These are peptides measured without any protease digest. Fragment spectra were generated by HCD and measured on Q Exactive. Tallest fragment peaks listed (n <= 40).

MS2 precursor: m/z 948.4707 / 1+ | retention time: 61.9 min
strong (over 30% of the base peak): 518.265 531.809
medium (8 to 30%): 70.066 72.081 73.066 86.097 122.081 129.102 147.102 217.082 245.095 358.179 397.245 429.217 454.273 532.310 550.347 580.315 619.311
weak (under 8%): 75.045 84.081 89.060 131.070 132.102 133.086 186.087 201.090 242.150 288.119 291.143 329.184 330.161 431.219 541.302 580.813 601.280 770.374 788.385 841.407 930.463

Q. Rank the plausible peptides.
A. SELTPM[Oxidation]LAA
Match probability: 99%

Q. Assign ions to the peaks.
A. 70.066 Imm-P, 86.097 Imm-L/I, 217.082 b2, 330.161 b3, 358.179 internal PM[Oxidation]L, 429.217 internal PM[Oxidation]LA, 431.219 b4, 518.265 y5, 619.311 y6, 770.374 b7-H2O, 788.385 b7, 841.407 b8-H2O, 930.463 precursor-H2O

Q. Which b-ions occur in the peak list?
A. b2, b3, b4 and b7.

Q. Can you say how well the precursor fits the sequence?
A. Calc. m/z 948.4707, error 0.0 ppm.

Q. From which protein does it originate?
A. Transcription elongation regulator 1 (TCERG1, O14776), residues 171 to 179.

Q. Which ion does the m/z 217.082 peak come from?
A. That peak, m/z 217.082, is b2: the first 2 residues (SE), charge 1+.